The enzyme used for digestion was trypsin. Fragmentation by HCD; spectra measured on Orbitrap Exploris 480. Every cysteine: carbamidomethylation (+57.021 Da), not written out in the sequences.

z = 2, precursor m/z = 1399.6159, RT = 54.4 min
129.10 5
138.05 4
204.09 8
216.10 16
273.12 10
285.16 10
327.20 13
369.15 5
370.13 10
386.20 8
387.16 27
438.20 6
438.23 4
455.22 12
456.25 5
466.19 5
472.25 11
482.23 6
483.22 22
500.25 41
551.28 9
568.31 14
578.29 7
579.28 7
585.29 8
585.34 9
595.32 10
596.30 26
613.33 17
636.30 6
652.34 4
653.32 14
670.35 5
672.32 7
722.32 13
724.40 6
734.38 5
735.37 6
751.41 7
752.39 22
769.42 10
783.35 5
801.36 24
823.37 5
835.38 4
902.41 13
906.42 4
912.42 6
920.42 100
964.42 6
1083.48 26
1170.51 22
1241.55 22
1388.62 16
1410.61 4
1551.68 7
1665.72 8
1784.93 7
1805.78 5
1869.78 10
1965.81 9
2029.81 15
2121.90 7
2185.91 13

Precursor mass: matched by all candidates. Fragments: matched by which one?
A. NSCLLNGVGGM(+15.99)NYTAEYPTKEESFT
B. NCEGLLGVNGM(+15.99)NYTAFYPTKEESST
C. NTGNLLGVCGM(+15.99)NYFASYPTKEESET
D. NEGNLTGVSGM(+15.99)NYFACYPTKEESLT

C, namely NTGNLLGVCGM(+15.99)NYFASYPTKEESET. Series b and y, matched ions: 2 for A, 0 for B, 20 for C and 1 for D.

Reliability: secure
Assigned peaks:
ion	m/z
y8	920.42
b5	500.25
b4	387.16
b6-NH3	596.30
y9	1083.48
b5-NH3	483.22
b8-NH3	752.39
y10	1170.51
y11	1241.55
b6	613.33
y12	1388.62
b2	216.10
y17	2029.81
b7-NH3	653.32
y19	2185.91
y6	722.32
int(PTK)	327.20
y8-H2O	902.41
a5	472.25
b6-H2O	595.32
b4-NH3	370.13
b3	273.12
b8	769.42
int(GNL)	285.16
y16	1869.78
y17-CH4SO	1965.81
a6	585.34
int(PTKEE)	585.29
y14	1665.72
int(TGNL)	386.20
y13	1551.68
b8-H2O	751.41
int(PTKEES)	672.32
y19-CH4SO	2121.90
b9-NH3	912.42
b5-H2O	482.23
int(PTKE)	456.25
b7	670.35
b4-H2O	369.15
y16-CH4SO	1805.78
y7	823.37
b7-H2O	652.34
b13	1410.61